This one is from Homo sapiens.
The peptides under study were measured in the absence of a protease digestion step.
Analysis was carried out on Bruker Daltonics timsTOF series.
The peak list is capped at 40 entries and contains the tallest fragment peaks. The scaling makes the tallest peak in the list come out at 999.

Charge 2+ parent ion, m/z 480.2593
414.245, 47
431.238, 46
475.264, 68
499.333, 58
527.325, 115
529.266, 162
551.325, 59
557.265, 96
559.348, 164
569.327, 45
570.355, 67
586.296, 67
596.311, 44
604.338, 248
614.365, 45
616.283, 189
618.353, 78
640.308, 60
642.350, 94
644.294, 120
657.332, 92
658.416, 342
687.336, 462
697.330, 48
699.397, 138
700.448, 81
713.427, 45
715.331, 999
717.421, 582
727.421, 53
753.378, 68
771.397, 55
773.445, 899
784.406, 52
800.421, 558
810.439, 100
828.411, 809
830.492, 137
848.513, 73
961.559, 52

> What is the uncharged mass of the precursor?
By the relation M = (m/z − 1.00728) × 2, M is 958.504 Da.

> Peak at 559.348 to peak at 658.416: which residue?
The spacing of 99.068 matches valine (V), whose residue mass is 99.068.

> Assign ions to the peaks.
414.25 -> int(VRSA); 529.27 -> a5; 557.27 -> b5; 559.35 -> y5; 644.29 -> b6; 658.42 -> y6; 687.34 -> a7; 697.33 -> b7-H2O; 715.33 -> b7; 773.45 -> y7; 800.42 -> a8; 828.41 -> b8

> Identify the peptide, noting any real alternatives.
GEDVRSALL
Est. probability: 99%

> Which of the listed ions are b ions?
b5, b6, b7 and b8.

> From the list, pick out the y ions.
y5, y6 and y7.

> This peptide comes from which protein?
Cell division cycle-associated 7-like protein (CDCA7L, Q96GN5), residues 389 to 397.

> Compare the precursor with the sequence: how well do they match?
Calculated m/z: 480.2615; error: -4.5 ppm.